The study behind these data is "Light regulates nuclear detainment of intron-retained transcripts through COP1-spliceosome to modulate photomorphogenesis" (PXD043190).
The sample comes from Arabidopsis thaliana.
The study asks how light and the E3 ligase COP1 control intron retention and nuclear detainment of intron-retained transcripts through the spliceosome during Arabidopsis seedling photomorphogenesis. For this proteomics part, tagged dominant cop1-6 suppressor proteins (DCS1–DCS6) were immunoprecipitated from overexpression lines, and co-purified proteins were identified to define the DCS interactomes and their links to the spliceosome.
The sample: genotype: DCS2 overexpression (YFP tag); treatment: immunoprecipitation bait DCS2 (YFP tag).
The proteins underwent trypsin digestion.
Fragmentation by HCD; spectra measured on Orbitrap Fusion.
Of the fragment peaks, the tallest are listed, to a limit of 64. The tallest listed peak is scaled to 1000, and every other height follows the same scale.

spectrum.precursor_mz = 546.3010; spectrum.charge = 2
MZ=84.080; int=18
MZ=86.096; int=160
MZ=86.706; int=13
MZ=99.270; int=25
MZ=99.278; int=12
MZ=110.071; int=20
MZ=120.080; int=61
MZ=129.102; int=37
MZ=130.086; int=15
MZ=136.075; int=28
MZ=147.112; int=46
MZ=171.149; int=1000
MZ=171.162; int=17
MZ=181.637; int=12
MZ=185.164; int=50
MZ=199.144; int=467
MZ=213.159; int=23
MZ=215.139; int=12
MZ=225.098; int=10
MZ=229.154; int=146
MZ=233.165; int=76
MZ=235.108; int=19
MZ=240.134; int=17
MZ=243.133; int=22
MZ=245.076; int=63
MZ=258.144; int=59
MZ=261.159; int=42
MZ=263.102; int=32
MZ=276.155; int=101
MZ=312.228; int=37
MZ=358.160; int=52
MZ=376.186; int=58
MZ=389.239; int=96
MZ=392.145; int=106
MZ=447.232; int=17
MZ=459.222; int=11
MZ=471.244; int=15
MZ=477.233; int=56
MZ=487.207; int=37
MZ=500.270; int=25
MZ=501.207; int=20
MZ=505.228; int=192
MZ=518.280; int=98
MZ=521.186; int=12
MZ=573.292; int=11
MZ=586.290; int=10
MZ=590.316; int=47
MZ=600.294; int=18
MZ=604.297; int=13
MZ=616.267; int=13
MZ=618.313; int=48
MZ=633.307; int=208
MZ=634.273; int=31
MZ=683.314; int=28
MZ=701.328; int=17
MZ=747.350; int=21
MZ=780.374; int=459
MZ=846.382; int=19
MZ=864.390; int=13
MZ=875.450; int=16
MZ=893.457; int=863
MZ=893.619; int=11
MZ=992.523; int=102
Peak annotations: y1 +K 147.112; y2 +E 276.155; y3 +I 389.239; y4 +E 518.280; y5 +D 633.307; y6 +F 780.374; y7 +L 893.457; y7²⁺ 447.232; y8 +V 992.523; b2 +VV 199.144; b3 +L 312.228; y1-H2O 129.102; y1-NH3 130.086; y2-H2O 258.144; y4-H2O 500.270; y7-H2O 875.450; a2 171.149; VL-CO internal 185.164; VL internal 213.159; EI-CO internal 215.139; LF-CO internal 233.165; FD-CO internal 235.108; EI internal 243.133; DE internal 245.076; LF internal 261.159; FD internal 263.102; DEI internal 358.160; LFD internal 376.186; FDE internal 392.145; LFDE internal 505.228; imm(K-NH3) 84.080; imm(L/I) 86.096; imm(F) 120.080
Proposed peptides:
#1 VVLFDEIEK | 99%
Modified residues: none
Theoretical neutral mass: 1090.5910 Da
Cleavages seen: 8 of 8
Neutral mass: 1090.587 Da
Specificity: one end was not made by the enzyme